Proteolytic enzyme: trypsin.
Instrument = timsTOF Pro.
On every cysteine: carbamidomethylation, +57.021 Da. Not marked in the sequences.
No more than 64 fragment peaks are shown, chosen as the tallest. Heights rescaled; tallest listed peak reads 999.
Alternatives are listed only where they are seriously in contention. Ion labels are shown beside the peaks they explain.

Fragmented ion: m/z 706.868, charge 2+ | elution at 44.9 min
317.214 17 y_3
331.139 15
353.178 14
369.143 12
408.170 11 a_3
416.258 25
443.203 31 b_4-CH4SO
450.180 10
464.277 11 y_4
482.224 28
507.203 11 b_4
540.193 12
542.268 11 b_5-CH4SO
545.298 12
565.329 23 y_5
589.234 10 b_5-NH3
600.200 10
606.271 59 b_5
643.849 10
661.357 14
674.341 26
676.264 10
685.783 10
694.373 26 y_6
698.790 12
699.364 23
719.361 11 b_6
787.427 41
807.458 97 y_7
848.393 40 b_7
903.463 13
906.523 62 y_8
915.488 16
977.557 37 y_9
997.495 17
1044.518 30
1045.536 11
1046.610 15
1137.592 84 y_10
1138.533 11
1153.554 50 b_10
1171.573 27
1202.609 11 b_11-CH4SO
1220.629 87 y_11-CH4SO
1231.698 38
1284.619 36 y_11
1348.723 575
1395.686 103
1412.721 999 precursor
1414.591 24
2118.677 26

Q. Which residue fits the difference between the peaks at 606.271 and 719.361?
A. The residue matching the gap of 113.090 is leucine or isoleucine (L/I), residue mass 113.084.

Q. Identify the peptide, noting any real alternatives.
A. KM(ox)CAVIETFGIK [secure, 99%]

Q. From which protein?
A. Vitellogenin-2-like (LOC116055329, A0A8D0ADA5, Sander lucioperca), residues 977 to 988; the same sequence is also encoded elsewhere (other genes: 6).